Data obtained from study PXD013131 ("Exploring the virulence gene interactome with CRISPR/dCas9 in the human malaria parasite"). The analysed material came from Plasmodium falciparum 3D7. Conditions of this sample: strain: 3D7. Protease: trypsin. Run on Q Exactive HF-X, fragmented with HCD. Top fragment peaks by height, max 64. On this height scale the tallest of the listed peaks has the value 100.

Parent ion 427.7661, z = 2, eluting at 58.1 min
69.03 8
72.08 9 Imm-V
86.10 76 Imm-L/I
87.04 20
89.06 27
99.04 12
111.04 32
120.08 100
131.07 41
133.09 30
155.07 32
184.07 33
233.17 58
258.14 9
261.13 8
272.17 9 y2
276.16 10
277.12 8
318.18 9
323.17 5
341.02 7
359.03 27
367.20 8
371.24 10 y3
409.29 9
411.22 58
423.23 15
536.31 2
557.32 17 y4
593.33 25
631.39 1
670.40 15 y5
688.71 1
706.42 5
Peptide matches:
  AILWVPR - 0.98
Modified residues: none
Molecular formula: C42H67N11O8
Calculated mass: 853.5174 Da
Precursor mass error: +0.3 ppm
Backbone bonds with an ion: 4 of 6
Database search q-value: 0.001
Protein: G-protein associated signal transduction protein, putative (PF3D7_0607400, C6KSS2)
Protein's organism: Plasmodium falciparum
Apparently also in the isolation window: FIGIFEK (2+), giving y2 276.16, b3 318.18, y3 423.23, y4 536.31, y5 593.33, y6 706.42